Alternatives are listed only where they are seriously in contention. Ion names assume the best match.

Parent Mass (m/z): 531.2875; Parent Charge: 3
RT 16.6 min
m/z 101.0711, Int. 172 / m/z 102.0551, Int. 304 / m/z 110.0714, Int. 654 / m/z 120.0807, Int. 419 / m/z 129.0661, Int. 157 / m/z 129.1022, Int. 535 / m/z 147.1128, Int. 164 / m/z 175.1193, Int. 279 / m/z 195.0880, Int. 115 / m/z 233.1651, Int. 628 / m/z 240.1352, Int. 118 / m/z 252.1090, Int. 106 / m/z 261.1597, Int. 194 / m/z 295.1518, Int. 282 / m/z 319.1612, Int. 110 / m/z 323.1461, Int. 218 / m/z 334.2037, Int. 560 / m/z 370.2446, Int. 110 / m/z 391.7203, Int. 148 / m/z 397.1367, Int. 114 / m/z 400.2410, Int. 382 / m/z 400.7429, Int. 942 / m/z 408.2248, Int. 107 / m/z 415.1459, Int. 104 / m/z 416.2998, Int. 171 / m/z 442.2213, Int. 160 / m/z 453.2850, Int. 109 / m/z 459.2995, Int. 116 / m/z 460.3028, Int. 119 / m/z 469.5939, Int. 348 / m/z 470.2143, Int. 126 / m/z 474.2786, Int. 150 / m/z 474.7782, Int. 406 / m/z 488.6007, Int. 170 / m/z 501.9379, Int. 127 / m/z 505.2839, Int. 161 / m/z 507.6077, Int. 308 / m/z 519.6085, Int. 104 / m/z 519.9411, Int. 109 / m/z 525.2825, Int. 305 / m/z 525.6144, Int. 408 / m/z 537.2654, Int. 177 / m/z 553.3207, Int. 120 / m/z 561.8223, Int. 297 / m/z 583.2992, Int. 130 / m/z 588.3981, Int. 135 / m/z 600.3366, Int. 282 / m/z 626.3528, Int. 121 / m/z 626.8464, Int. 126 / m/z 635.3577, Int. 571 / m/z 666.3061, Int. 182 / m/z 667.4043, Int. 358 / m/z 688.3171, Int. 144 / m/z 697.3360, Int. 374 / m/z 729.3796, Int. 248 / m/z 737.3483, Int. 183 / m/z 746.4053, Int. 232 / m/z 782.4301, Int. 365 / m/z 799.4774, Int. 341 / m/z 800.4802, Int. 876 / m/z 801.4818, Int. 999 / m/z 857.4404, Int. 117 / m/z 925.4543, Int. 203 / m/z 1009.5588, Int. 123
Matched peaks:
m/z 101.0711: a2
m/z 110.0714: Imm-H
m/z 120.0807: Imm-F
m/z 129.0661: b2
m/z 175.1193: y1
m/z 252.1090: internal GGH
m/z 295.1518: a4
m/z 323.1461: b4
m/z 334.2037: y5++
m/z 391.7203: y6++
m/z 416.2998: y3
m/z 442.2213: a5
m/z 469.5939: y11+++
m/z 470.2143: b5
m/z 488.6007: y12+++
m/z 505.2839: y8++
m/z 507.6077: y13+++
m/z 525.2825: p-H2O+++
m/z 525.6144: p-NH3+++
m/z 561.8223: y9++
m/z 583.2992: b6
m/z 626.3528: y10-H2O++
m/z 626.8464: y10-NH3++
m/z 635.3577: y10++
m/z 667.4043: y5
m/z 697.3360: b7
m/z 782.4301: y6
m/z 925.4543: b9
m/z 1009.5588: y8
Plausible peptides:
* AGGHFLNIDHNKLR (very strong)
Chemical formula: C70H110N24O19 | Precursor error: +1.7 ppm | Matched intensity: 46% | Protein's organism: Cellulophaga lytica | Neutral mass: 1590.841 Da

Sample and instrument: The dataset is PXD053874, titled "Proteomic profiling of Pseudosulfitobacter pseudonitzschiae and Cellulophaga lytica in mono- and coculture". Species listed for the study: Cellulophaga lytica and Pseudosulfitobacter pseudonitzschiae. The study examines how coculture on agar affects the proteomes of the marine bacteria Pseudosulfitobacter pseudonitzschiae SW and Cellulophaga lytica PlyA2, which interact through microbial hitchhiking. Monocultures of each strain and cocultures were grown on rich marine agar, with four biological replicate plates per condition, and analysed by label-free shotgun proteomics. The sample: material: cells from agar colonies; medium: RMAR agar (1.2% agar). Protease used: trypsin. Instrument: Orbitrap Exploris 480 (fragmentation by HCD).